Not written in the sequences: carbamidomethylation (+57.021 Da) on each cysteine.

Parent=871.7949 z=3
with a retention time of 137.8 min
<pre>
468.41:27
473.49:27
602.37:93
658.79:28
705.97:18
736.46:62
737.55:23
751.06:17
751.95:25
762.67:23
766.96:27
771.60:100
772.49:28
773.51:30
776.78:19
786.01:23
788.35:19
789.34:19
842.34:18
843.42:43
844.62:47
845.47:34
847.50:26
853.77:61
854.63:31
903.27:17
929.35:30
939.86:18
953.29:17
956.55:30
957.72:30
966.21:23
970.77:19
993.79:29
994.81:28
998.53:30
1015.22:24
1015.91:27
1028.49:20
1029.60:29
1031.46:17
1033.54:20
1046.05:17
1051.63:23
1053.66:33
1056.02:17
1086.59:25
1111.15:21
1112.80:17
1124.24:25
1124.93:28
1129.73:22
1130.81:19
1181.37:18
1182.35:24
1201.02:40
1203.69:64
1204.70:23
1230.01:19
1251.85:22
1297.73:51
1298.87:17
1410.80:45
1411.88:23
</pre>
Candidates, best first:
* LADELNTQLLGELPLEQPSWNPK[+8.0142] (prob. 0.90)
Chemical formula: C111[13C]6H185N27[15N]2O38
Calculated monoisotopic mass: 2612.3577 Da
Precursor mass error: +2.0 ppm
Backbone bonds with an ion: 7 of 22
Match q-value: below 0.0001
Measured neutral mass: 2612.363 Da
Residues the ladder does not order: L1-T7, Q8-L9, G11-E12, P14-Q17, P18-W20, N21-K23
Assignments:
<pre>
468.41:27 = ?
473.49:27 = ?
602.37:93 = y_10^2
658.79:28 = y_11^2
705.97:18 = b_13^2
736.46:62 = y_6
737.55:23 = y_6 13C
751.06:17 = ?
751.95:25 = y_13^2
762.67:23 = ?
766.96:27 = ?
771.60:100 = ?
772.49:28 = ?
773.51:30 = ?
776.78:19 = ?
786.01:23 = ?
788.35:19 = ?
789.34:19 = ?
842.34:18 = ?
843.42:43 = ?
844.62:47 = ?
845.47:34 = ?
847.50:26 = y_7-NH3
853.77:61 = ?
854.63:31 = ?
903.27:17 = ?
929.35:30 = y_16^2
939.86:18 = b_17^2
953.29:17 = ?
956.55:30 = ?
957.72:30 = ?
966.21:23 = ?
970.77:19 = ?
993.79:29 = ?
994.81:28 = ?
998.53:30 = b_9
1015.22:24 = ?
1015.91:27 = ?
1028.49:20 = ?
1029.60:29 = ?
1031.46:17 = ?
1033.54:20 = ?
1046.05:17 = ?
1051.63:23 = ?
1053.66:33 = ?
1056.02:17 = ?
1086.59:25 = ?
1111.15:21 = ?
1112.80:17 = ?
1124.24:25 = ?
1124.93:28 = b_20^2
1129.73:22 = ?
1130.81:19 = ?
1181.37:18 = ?
1182.35:24 = ?
1201.02:40 = ?
1203.69:64 = y_10
1204.70:23 = y_10 13C
1230.01:19 = ?
1251.85:22 = ?
1297.73:51 = b_12
1298.87:17 = b_12 13C
1410.80:45 = b_13
1411.88:23 = b_13 13C
</pre>

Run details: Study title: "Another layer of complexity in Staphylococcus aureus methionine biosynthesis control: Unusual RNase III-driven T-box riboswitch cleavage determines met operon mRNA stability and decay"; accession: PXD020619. Sample from Staphylococcus aureus subsp. aureus str. Newman. The digesting enzyme was trypsin. Fragmentation technique: CID. Fragment m/z values are accurate only to about 0.5.